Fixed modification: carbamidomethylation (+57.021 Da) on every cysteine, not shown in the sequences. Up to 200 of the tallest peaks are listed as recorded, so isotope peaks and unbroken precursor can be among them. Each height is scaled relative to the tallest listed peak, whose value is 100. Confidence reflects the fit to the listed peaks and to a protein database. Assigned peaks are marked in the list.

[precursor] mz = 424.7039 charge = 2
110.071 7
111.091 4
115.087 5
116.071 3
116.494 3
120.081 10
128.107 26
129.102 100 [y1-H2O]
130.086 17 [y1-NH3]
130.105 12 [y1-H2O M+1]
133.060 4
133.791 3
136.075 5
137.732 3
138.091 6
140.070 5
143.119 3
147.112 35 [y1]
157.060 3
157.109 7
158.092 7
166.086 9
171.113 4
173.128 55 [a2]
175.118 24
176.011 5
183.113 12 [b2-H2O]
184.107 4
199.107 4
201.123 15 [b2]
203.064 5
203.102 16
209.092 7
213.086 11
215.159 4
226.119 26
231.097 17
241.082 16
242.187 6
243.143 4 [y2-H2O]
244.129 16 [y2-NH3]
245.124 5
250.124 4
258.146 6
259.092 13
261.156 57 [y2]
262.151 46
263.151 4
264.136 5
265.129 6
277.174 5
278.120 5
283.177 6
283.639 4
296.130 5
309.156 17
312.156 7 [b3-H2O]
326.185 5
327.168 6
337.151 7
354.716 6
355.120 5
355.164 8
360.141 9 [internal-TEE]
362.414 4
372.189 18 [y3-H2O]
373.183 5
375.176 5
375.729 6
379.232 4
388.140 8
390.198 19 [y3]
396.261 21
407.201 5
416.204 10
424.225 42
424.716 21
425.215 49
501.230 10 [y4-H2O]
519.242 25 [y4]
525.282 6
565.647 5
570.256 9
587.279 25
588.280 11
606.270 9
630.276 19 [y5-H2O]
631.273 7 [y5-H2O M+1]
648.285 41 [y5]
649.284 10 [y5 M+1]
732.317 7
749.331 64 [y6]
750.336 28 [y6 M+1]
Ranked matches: {"VTEEENK": 0.99}
Calculated mass: 847.3923 Da | Matched intensity: 46% | Backbone bonds with an ion: 6 of 6 | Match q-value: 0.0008

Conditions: Biological source: Homo sapiens. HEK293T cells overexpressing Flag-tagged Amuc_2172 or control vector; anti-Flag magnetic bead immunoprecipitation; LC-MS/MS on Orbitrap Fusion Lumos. Conditions of this sample: strain: HEK293T; material: cells; genotype: control vector; treatment: control (empty vector); extract: anti-Flag immunoprecipitation. The peptides come from proteins digested with trypsin. Spectra were acquired by HCD fragmentation; the instrument was Orbitrap Fusion Lumos.